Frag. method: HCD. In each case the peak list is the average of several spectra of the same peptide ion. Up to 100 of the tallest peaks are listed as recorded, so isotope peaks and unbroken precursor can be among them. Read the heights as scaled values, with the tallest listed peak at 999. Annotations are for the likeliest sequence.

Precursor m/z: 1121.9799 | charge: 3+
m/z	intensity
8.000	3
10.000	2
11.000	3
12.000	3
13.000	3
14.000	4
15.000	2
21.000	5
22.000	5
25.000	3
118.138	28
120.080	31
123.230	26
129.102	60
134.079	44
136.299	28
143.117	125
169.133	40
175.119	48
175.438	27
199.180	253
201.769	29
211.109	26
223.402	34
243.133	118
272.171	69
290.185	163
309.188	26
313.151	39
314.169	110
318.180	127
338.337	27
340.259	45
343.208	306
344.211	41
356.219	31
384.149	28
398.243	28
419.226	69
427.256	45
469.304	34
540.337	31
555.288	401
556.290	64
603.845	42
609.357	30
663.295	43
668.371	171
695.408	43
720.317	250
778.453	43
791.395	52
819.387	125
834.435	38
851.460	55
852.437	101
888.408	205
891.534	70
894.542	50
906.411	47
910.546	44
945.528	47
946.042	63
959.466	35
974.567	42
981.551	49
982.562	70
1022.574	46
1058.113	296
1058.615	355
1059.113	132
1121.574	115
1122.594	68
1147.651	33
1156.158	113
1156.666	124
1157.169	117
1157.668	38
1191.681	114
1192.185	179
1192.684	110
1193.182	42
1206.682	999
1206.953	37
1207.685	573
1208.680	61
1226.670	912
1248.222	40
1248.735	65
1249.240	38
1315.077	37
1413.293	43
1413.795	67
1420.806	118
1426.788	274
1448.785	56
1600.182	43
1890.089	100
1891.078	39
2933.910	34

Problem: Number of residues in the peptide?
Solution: Number of residues: 32.

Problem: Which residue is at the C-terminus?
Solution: Residue: arginine (R).

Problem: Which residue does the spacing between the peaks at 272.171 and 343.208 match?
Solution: With a residue mass of 71.037, alanine (A) matches the gap of 71.037.

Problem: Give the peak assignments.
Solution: 175.119 is y1, 272.171 is y2, 343.208 is y3, 555.288 is y5, 668.371 is y6, 894.542 is y8, 1022.574 is y9, 1206.682 is y11, 603.845 is y11^2, 1420.806 is y13, 1890.089 is y18, 945.528 is y18^2, 1058.113 is y20^2, 1156.158 is y22^2, 1191.681 is y23^2, 1248.222 is y24^2, 340.259 is b3, 469.304 is b4, 540.337 is b5, 982.562 is b9, 1147.651 is y22-NH3^2, 851.460 is b8-H2O, 852.437 is b8-NH3, 1226.670 is b24-H2O^2, 199.180 is a2, 243.133 is internal LE, 313.151 is internal PSQ, 314.169 is internal LEA, 356.219 is internal ILE, 427.256 is internal ILEA, 344.211 is y3+i, 556.290 is y5+i, 946.042 is y18^2+i, 1058.615 is y20^2+i, 1059.113 is y20^2+2i, 1156.666 is y22^2+i, 1157.169 is y22^2+2i, 1157.668 is y22^2+3i, 1192.185 is y23^2+i, 1192.684 is y23^2+2i, 1193.182 is y23^2+3i, 1207.685 is y11+i, 1208.680 is y11+2i, 1248.735 is y24^2+i, 1249.240 is y24^2+2i, 1891.078 is y18+i

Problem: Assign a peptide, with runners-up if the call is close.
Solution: LILEANNTIAPVPKPGTTITIPSQLLLPDAPR, probability 99%

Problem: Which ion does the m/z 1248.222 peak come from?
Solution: m/z 1248.222, ion y24^2, the last 24 residues (IAPVPKPGTTITIPSQLLLPDAPR), charge 2+.

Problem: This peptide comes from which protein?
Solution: Probable L,D-transpeptidase YnhG (ynhG, P76193), residues 64 to 95.

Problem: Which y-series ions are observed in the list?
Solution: y1, y2, y3, y5, y6, y8, y9, y11, y13, y18, y20, y22, y23 and y24.